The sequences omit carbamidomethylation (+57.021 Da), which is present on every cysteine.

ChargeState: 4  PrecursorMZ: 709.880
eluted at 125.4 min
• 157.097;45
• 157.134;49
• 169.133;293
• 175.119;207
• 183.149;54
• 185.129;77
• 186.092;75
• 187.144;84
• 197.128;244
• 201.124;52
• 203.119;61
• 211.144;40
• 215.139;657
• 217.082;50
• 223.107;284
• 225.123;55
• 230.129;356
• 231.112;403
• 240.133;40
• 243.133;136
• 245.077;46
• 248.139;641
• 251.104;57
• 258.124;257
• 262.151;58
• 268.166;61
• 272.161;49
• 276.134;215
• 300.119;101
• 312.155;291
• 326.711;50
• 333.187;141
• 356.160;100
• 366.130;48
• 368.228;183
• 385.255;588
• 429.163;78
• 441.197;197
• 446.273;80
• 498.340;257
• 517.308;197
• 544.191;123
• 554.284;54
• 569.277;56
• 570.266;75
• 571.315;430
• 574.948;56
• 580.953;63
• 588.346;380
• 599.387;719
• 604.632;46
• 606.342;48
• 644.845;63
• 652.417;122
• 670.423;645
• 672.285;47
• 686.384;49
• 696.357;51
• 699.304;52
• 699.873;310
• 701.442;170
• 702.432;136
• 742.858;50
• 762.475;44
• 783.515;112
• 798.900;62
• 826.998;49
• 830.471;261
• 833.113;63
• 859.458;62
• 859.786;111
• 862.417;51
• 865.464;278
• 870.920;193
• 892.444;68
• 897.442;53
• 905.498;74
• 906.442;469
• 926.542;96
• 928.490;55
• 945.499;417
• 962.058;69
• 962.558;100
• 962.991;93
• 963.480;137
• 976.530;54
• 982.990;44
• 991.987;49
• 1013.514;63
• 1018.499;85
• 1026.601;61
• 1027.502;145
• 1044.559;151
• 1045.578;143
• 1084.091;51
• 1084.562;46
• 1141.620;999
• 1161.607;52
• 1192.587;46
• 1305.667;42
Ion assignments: 175.119 y1; 215.139 a2; 225.123 b2-H2O; 243.133 b2; 300.119 internal-PSD; 326.711 y6-H2O²⁺; 368.228 y3-NH3; 385.255 y3; 429.163 internal-PSDE; 498.340 y4; 544.191 internal-PSDED; 599.387 y5; 652.417 y6-H2O; 670.423 y6; 672.285 internal-PSDEDK; 783.515 y7; 833.113 y24³⁺; 865.464 y25³⁺; 926.542 y18²⁺; 962.058 y19²⁺; 962.558 y19²⁺ isotope; 963.480 b18²⁺; 982.990 b19-H2O²⁺; 991.987 b19²⁺; 1018.499 b20-H2O²⁺; 1027.502 b20²⁺
Rank 1: ELPSDEDKAAEEGRVVLSGALATLPLR
Conf.: good, 90%
Explained intensity: 33%
Protein: Nif-specific regulatory protein (ntrX, Q5LRP0)
Location: 378-404

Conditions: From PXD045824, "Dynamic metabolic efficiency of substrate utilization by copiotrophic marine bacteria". The study covers Alteromonas macleodii and Ruegeria pomeroyi DSS-3. Conditions of this sample: strain: DSS-3; material: cells; medium: acetate. Digestion of the proteins employed trypsin. The spectra were recorded on Orbitrap Fusion.